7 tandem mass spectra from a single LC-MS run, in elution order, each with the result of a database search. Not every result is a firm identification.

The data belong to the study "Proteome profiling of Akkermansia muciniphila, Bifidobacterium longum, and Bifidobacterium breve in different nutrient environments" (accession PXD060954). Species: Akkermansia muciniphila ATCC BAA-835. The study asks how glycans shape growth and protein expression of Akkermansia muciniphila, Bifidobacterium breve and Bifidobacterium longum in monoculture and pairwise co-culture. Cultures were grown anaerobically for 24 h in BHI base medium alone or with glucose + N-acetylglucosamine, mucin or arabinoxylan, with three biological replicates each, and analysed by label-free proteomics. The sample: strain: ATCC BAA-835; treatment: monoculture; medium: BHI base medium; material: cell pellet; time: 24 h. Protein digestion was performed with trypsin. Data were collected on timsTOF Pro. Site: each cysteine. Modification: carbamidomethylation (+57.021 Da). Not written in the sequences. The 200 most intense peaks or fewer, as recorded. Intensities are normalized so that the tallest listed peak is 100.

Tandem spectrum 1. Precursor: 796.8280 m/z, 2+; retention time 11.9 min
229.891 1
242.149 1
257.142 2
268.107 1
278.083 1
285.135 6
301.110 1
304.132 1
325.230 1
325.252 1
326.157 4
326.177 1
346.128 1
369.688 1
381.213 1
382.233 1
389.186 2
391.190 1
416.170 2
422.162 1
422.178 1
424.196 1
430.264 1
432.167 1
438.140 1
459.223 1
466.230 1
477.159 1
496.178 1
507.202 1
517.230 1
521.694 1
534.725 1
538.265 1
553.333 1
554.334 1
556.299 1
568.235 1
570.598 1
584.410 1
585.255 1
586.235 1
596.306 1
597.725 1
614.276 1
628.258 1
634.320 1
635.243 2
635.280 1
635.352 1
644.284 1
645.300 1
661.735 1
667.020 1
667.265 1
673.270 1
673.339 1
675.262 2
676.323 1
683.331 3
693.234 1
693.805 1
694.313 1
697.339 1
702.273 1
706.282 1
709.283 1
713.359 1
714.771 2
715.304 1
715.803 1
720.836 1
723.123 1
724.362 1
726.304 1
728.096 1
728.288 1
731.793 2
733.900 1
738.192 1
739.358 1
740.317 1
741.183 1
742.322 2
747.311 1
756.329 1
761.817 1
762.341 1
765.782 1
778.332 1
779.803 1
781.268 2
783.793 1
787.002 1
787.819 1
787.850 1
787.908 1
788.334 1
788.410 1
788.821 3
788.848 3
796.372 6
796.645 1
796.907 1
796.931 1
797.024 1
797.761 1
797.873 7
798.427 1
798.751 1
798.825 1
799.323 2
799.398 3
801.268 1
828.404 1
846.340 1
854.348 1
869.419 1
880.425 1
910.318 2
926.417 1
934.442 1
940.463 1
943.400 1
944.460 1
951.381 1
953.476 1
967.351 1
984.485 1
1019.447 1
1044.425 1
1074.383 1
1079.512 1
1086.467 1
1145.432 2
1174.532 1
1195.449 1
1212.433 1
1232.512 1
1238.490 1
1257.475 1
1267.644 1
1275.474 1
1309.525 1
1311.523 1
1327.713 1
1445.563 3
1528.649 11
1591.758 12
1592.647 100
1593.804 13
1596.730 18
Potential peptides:
* FHMW(diox)M(ox)EGTGSYAK | 40%
Precursor neutral mass: 1591.641 Da
Ion assignments: 257.142: a2, 285.135: b2, 381.213: y3, 416.170: b3, 597.725: b10-H2O 2+, 683.331: y7, 714.771: b12-H2O 2+, 781.268: b5, 787.819: precursor-H2O 2+, 910.318: b6, 967.351: b7, 1212.433: b10, 1445.563: y12

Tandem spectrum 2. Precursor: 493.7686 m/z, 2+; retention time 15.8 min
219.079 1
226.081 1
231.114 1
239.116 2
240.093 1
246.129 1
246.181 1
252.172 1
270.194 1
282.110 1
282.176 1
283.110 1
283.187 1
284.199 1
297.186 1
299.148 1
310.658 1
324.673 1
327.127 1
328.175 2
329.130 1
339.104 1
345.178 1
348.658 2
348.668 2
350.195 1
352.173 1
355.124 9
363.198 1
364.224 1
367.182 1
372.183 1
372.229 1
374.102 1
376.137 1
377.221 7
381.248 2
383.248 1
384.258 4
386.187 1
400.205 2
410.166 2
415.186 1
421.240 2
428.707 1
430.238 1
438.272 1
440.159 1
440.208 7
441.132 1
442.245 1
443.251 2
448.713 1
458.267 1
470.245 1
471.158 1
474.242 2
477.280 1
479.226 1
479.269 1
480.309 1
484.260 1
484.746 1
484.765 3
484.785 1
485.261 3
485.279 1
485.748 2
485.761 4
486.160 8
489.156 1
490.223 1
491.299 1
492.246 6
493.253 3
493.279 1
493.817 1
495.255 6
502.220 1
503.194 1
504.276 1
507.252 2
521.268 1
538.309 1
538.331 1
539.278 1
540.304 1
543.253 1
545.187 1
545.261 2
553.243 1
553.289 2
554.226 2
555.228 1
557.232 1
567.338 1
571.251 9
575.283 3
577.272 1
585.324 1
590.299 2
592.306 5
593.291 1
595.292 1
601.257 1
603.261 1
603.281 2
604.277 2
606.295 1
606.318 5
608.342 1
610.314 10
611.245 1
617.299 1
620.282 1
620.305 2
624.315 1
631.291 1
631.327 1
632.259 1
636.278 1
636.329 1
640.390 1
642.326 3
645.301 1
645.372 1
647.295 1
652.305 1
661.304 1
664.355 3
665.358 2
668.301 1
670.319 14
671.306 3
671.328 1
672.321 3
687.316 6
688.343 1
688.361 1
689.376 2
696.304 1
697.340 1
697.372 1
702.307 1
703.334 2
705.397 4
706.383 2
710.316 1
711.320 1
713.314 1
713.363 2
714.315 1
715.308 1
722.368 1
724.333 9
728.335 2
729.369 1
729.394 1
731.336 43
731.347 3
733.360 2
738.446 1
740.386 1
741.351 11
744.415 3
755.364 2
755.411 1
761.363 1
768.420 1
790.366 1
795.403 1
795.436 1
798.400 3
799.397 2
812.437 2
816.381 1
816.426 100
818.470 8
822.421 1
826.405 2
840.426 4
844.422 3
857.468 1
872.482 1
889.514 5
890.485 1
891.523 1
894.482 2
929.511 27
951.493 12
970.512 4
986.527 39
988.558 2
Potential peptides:
* GLLT(-h2o)QDMVK | 90%
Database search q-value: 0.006 | Source protein: Malate dehydrogenase (Oxaloacetate-decarboxylating) (NADP(+)) (Amuc_2106, B2UPN7) | Precursor neutral mass: 985.523 Da
Ion assignments: 246.181: y2, 284.199: b3, 310.658: y5 2+, 327.127: internal-T(-h2o)QD, 352.173: y6 2+, 377.221: y3, 400.205: y7-NH3 2+, 438.272: internal-LLT(-h2o)Q, 474.242: y4-H2O, 477.280: b5-H2O, 484.765: precursor-H2O 2+, 592.306: b6-H2O, 593.291: b6-NH3, 603.281: y5-NH3, 610.314: b6, 620.305: y5, 703.334: y6, 713.363: a7, 724.333: b7-NH3, 741.351: b7, 798.400: y7-H2O, 799.397: y7-H2O iso1, 816.426: y7, 822.421: b8-H2O, 840.426: b8, 929.511: y8, 986.527: precursor

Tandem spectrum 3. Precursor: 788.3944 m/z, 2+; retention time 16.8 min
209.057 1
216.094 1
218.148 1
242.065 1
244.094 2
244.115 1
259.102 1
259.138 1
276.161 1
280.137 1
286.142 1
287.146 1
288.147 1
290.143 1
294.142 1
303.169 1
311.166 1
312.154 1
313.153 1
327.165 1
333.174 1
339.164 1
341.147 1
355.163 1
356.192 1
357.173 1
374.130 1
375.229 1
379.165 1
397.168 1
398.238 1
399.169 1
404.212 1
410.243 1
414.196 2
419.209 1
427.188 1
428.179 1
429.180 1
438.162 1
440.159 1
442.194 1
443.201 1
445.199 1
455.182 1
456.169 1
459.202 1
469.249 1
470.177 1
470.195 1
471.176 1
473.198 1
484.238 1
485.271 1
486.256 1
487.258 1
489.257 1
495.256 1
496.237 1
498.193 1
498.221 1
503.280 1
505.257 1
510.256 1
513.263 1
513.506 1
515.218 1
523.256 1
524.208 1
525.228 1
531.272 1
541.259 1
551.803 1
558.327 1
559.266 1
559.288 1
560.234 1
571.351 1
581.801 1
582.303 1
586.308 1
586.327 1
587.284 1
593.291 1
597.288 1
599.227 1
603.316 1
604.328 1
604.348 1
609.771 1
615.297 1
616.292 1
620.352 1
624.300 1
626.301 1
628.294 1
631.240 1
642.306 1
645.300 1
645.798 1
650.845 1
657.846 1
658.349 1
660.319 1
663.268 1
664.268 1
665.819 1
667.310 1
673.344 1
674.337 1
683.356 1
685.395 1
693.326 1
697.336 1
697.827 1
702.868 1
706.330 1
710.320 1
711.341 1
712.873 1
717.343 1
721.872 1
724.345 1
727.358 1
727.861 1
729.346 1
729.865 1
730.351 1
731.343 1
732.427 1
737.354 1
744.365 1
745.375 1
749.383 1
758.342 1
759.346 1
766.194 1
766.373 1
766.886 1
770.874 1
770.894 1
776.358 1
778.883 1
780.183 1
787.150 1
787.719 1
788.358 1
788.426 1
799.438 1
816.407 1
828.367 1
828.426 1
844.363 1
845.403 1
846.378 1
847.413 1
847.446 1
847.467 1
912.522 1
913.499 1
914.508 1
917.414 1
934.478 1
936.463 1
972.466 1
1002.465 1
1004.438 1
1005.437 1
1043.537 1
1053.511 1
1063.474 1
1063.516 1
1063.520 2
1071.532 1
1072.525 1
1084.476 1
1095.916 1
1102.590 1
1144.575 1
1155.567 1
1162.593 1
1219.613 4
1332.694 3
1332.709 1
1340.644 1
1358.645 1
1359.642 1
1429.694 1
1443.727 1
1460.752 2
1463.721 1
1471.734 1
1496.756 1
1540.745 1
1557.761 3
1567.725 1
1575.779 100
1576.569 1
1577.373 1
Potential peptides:
* DQLGVESDKVTADAK | 90%
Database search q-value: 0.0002 | Source protein: Acyl carrier protein (acpP, B2UQS2) | Precursor neutral mass: 1574.774 Da
Ion assignments: 216.094: a2, 218.148: y2, 244.094: b2, 333.174: y3, 339.164: b3-H2O, 357.173: b3, 397.168: b4-NH3, 404.212: y4, 414.196: b4, 485.271: a5, 495.256: b5-H2O, 496.237: b5-NH3, 505.257: y5, 513.263: b5, 523.256: y10-H2O 2+, 581.801: y11 2+, 582.303: y11 2+ iso1, 604.328: y6, 624.300: b6-H2O, 642.306: b6, 657.846: y13-H2O 2+, 658.349: y13-H2O 2+ iso1, 706.330: b14-H2O 2+, 721.872: y14-H2O 2+, 732.427: y7, 844.363: b8, 847.446: y8, 934.478: y9, 972.466: b9, 1043.537: a10, 1053.511: b10-H2O, 1063.520: y10, 1071.532: b10, 1144.575: y11-H2O, 1162.593: y11, 1219.613: y12, 1332.694: y13, 1358.645: b13, 1359.642: b13 iso1, 1443.727: y14-NH3, 1460.752: y14, 1575.779: precursor

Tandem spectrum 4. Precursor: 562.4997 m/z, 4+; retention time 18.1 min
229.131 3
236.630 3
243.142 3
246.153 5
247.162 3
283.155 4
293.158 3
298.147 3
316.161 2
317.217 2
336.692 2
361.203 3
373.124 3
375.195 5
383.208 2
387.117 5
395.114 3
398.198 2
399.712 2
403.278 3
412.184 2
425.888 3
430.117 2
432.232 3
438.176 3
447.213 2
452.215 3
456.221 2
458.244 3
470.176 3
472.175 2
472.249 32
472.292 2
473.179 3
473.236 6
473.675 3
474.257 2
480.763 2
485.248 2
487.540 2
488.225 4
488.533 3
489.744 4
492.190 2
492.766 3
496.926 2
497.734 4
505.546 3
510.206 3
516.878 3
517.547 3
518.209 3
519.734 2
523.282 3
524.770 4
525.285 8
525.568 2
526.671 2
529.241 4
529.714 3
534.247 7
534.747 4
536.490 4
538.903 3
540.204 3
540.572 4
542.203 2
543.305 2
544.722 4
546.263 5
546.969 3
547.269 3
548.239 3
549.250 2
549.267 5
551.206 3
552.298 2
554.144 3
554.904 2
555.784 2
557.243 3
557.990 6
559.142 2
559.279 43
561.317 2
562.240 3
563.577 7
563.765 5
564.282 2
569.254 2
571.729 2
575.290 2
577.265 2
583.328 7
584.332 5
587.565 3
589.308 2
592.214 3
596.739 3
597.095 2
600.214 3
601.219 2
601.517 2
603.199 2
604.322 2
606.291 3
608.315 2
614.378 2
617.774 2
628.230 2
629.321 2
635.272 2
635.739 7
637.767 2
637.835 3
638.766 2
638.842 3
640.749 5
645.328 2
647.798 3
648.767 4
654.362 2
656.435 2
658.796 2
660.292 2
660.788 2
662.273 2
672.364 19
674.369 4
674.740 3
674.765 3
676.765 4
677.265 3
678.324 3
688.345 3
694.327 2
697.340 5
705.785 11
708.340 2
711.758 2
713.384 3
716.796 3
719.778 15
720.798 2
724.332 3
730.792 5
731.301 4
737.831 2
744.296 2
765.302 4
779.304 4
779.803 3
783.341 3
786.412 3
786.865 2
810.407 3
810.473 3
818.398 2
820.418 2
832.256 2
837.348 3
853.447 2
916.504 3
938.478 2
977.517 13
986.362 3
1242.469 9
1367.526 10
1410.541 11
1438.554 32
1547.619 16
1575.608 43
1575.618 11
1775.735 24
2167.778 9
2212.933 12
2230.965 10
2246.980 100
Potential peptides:
* DGENCFVIPEAPAHLSPEAR with a calcium ion in place of two protons (+37.947 Da); the site is not settled | 90%
Source protein: Alpha-glucan phosphorylase (Amuc_0235, B2UMC9) | Precursor neutral mass: 2245.970 Da
Ion assignments: 229.131: y2-NH3, 236.630: y4 2+, 246.153: y2, 336.692: y6 2+, 375.195: y3, 472.249: y4, 524.770: y10 2+, 557.990: precursor-H2O 4+, 559.279: y5, 589.308: y11 2+, 597.095: b5-NH3, 629.321: y12-NH3 2+, 637.835: y12 2+, 654.362: y6-H2O, 672.364: y6, 779.304: b14-H2O 2+, 779.803: b14-H2O 2+ iso1, 977.517: y9, 1367.526: b12, 1438.554: b13, 1547.619: a14, 1575.618: b14, 1775.735: b16, 2246.980: precursor

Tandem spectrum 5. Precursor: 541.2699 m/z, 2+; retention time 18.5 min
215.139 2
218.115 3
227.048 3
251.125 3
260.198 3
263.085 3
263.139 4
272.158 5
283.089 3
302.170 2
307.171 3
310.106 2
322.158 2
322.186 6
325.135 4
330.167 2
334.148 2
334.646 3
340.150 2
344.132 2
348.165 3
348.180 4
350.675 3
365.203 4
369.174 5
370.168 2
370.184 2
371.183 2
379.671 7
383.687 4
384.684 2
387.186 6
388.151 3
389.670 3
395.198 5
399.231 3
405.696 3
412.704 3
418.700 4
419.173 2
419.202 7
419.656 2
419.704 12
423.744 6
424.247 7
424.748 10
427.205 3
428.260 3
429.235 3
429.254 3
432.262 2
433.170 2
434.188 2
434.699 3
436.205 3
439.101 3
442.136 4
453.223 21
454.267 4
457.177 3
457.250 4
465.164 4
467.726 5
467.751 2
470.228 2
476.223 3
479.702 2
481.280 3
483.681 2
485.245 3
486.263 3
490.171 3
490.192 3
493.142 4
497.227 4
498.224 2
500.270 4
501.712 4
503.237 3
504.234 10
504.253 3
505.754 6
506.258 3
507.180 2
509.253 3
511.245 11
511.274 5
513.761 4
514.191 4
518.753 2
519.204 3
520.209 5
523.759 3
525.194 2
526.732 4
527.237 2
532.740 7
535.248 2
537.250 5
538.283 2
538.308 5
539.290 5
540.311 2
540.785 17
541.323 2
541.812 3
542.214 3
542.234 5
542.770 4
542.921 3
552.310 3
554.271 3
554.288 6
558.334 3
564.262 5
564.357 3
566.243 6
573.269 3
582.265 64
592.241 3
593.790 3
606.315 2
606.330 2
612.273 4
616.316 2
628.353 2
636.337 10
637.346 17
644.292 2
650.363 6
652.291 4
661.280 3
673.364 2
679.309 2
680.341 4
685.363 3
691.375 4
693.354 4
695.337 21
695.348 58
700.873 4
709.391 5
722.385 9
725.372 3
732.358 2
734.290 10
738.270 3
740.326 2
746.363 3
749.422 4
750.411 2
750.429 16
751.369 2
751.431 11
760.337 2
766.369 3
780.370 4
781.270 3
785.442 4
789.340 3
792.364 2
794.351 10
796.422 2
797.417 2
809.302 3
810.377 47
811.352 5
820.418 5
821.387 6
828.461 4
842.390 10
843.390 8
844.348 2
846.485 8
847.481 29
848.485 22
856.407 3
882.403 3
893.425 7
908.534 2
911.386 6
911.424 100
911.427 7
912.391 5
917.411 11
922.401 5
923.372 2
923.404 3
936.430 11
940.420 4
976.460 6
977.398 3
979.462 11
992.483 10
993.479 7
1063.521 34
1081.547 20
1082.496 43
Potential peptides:
* AVTDIEMFR | 99%
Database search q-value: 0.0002 | Source protein: Elongation factor Tu (tuf, B2UQY9) | Precursor neutral mass: 1080.525 Da
Ion assignments: 272.158: b3, 322.186: y2, 330.167: internal-TDI, 348.180: y5 2+, 369.174: b4-H2O, 387.186: b4, 405.696: y6 2+, 429.235: internal-VTDI, 436.205: y3-NH3, 453.223: y3, 500.270: b5, 505.754: y8 2+, 506.258: y8 2+ iso1, 564.262: y4-H2O, 582.265: y4, 695.348: y5, 792.364: y6-H2O, 810.377: y6, 893.425: y7-H2O, 911.427: y7, 992.483: y8-H2O, 993.479: y8-H2O iso1

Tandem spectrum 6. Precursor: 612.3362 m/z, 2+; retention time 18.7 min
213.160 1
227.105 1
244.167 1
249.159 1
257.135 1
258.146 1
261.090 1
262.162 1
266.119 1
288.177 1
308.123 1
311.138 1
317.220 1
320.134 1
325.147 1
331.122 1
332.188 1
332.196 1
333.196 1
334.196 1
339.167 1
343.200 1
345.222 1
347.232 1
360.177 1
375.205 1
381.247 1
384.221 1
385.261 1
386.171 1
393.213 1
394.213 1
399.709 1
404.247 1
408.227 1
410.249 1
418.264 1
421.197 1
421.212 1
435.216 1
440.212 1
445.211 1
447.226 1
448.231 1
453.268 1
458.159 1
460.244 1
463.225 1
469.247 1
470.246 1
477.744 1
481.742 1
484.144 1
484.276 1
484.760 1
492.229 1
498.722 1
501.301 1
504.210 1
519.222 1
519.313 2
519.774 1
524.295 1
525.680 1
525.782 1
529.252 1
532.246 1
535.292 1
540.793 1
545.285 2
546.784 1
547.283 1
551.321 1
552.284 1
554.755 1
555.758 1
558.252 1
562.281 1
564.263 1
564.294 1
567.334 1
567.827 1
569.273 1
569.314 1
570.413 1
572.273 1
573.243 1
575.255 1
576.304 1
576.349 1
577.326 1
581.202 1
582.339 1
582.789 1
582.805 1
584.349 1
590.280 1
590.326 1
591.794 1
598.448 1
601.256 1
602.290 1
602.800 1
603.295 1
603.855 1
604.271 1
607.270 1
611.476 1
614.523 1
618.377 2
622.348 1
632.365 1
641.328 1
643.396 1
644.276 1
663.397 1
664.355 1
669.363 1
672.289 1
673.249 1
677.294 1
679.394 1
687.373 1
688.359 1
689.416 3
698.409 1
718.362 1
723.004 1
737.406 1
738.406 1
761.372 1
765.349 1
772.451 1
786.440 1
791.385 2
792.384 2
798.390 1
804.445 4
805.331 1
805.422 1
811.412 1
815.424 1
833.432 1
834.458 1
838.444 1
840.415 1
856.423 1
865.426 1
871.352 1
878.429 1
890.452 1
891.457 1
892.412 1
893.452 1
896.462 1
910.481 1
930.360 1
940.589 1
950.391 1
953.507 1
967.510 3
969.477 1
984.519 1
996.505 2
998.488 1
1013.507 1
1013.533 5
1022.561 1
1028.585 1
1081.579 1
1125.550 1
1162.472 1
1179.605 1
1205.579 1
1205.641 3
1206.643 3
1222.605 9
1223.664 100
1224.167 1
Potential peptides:
* PIPTNRPCIR | 60%
Precursor neutral mass: 1222.658 Da
Ion assignments: 399.709: y6-NH3 2+, 408.227: y6 2+, 448.231: y3, 545.285: y4, 679.394: b6, 798.390: y6-NH3, 815.424: y6, 996.505: y8-NH3, 1013.533: y8, 1223.664: precursor

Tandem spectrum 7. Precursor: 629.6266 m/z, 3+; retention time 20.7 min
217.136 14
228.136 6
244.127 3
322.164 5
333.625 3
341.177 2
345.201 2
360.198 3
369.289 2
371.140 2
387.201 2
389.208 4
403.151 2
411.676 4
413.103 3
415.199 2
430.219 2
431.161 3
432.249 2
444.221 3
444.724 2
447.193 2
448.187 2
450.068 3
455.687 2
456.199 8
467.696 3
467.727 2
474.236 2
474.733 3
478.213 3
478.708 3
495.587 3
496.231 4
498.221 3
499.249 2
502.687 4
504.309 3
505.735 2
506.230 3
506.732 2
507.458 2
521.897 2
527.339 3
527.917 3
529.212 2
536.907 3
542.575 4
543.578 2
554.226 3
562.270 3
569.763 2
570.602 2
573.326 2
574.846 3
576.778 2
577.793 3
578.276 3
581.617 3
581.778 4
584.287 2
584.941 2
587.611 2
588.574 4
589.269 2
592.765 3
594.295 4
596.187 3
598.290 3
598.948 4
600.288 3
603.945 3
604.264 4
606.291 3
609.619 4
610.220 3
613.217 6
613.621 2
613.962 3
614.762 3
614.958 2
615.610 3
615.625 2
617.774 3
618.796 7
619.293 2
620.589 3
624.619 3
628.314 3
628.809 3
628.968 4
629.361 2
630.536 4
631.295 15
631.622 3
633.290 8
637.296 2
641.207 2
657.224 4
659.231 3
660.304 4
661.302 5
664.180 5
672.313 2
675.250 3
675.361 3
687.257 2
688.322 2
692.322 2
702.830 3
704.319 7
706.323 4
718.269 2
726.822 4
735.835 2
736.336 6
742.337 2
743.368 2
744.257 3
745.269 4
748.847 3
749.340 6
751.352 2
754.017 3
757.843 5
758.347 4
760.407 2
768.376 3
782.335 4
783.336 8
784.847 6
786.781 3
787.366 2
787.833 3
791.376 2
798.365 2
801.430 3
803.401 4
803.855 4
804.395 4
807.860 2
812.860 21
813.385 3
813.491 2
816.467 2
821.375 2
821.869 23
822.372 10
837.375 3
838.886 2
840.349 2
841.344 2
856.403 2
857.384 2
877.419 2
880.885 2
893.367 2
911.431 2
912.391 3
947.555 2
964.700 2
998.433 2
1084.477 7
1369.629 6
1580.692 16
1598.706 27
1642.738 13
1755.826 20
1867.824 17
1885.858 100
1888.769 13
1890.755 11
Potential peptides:
* MIQMESLVQVADNTGAR with an aluminium ion in place of three protons (+23.958 Da) (unlocalised) | 90%
Source protein: Large ribosomal subunit protein uL14 (rplN, B2UMS9) | Precursor neutral mass: 1885.858 Da
Ion assignments: 217.136: a2, 387.201: y4-NH3, 413.103: internal-QME(al), 633.290: y6, 657.224: b5, 692.322: y13 2+, 704.319: y7, 744.257: b6, 748.847: y14-H2O 2+, 749.340: y14-NH3 2+, 757.843: y14 2+, 758.347: y14 2+ iso1, 803.401: y8, 812.860: y15-H2O 2+, 821.869: y15 2+, 822.372: y15 2+ iso1, 1084.477: b9, 1369.629: b12, 1642.738: y15, 1755.826: y16